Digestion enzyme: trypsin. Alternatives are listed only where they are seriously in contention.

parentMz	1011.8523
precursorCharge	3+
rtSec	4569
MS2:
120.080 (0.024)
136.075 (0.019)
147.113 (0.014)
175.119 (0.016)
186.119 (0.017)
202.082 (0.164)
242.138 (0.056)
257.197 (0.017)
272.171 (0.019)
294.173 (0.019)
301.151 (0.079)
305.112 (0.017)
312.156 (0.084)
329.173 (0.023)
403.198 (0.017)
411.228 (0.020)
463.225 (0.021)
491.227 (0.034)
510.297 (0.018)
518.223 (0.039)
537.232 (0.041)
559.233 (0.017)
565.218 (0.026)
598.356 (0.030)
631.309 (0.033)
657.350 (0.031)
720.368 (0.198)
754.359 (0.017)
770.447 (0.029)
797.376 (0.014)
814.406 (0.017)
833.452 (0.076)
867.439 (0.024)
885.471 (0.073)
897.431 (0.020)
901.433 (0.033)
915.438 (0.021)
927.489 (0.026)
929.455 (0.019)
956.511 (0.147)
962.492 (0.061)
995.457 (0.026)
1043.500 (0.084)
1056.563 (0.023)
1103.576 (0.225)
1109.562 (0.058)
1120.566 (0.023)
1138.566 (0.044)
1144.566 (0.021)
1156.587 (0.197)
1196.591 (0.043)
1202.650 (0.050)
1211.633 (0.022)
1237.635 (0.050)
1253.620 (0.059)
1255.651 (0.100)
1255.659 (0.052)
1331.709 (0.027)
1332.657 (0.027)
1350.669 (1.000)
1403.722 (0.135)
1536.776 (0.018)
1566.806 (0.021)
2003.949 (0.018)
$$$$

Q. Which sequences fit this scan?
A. {"LQSLGVTDDNIVLESVPGSFELPYGVER": "near certain"}

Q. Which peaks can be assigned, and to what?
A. Imm-F at 120.080, Imm-Y at 136.075, y1 at 175.119, PGSFE internal at 518.223, b6 at 598.356, PGSFEL internal at 631.309, y6 at 720.368, y7 at 833.452, b9 at 929.455, y8 at 962.492, b10 at 1043.500, y9 at 1109.562, b11-H2O at 1138.566, b11 at 1156.587, y10 at 1196.591, b12-H2O at 1237.635, y11 at 1253.620, b12 at 1255.651, y12-H2O at 1332.657, y12 at 1350.669, y14 at 1536.776, b15-H2O at 1566.806

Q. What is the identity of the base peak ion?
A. The signal at m/z 1350.669 corresponds to y12, namely the last 12 residues (PGSFELPYGVER), charge 1+.